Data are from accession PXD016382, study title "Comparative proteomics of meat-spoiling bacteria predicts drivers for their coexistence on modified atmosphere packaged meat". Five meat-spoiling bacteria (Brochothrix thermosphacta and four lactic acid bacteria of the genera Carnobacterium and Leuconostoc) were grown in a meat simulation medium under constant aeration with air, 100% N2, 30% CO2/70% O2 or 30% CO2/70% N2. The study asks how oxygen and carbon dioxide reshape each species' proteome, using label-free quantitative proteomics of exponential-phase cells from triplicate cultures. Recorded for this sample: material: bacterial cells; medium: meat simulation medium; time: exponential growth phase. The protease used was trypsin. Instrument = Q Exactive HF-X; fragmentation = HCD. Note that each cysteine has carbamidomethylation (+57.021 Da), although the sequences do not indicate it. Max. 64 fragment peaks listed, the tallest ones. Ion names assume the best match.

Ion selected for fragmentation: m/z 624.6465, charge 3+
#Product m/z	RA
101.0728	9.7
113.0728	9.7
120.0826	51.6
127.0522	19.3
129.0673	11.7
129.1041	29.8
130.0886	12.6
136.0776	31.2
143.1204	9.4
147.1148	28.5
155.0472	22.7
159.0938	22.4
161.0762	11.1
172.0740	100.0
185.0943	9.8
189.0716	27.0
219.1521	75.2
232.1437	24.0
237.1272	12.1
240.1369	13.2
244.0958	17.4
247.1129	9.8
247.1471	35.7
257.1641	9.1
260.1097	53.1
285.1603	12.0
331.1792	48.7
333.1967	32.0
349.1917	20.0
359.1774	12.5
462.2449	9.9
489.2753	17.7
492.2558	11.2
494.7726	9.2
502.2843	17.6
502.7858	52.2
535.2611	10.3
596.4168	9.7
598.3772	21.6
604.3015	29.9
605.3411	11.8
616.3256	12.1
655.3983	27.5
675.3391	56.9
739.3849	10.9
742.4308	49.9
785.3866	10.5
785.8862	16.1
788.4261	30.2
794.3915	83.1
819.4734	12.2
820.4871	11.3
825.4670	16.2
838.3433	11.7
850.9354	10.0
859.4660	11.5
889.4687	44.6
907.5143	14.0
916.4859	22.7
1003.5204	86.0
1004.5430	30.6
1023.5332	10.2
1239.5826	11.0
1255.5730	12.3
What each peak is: b2 = 172.0740; y12^2 = 794.3915; y2-H2O = 331.1792; y1-H2O = 129.1041; y1 = 147.1148; b2-NH3 = 155.0472; Imm-W = 159.0938; y2 = 349.1917; y12-NH3^2 = 785.8862; y1-NH3 = 130.0886; b3 = 285.1603; int PVREEQ = 739.3849; y12-H2O^2 = 785.3866; y4 = 535.2611; b9 = 1023.5332; y13^2 = 850.9354; Imm-Q = 101.0728; a3 = 257.1641
Best candidate: GNLPVREEQWQADW[+15.9949]K
Estimated probability: 40%
Other candidates: anything else, 60%
Neutral mass: 1870.918 Da